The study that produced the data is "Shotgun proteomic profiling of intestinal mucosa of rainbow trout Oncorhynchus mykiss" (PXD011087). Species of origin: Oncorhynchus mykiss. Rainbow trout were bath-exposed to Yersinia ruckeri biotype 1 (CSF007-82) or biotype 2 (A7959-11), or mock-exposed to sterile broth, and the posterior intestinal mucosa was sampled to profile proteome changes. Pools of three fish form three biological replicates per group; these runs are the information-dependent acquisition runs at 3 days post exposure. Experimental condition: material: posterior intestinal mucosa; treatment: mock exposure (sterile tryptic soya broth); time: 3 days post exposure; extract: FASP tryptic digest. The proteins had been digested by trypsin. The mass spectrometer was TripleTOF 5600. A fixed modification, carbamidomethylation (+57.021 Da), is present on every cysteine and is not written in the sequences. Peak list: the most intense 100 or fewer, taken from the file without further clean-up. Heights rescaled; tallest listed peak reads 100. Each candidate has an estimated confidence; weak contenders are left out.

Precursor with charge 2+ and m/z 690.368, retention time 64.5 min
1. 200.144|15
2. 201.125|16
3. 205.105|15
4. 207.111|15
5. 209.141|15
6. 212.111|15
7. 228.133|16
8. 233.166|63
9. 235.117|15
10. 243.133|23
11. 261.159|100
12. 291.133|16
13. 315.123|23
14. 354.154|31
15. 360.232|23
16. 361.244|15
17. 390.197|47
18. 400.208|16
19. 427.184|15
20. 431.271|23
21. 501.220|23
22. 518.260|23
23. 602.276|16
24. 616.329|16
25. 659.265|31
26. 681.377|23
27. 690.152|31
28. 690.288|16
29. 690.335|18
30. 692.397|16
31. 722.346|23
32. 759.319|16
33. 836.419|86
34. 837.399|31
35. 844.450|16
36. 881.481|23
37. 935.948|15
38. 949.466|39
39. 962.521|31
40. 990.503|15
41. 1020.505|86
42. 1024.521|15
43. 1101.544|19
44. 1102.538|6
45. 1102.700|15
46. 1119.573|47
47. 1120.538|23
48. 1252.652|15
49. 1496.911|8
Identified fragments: y4 at 390.20; y5 +Q at 518.26; y7 +GF at 722.35; y9 +LN at 949.47; y10 +A at 1020.51; y11 +V at 1119.57; b2 +LF at 261.16; b3 +V at 360.23; b4 +A at 431.27; y5-NH3 at 501.22; y11-H2O at 1101.54; a2 at 233.17; internal LN at 228.13; y11-H2O M+1 at 1102.54
First choice: LFVALNGFQDAGK
Certainty: very strong
Calculated monoisotopic mass: 1378.7245 Da | Bonds covered: 6 of 12 | Order taken from the database: L1-F2, L5-N6, G7-F8, D10-K13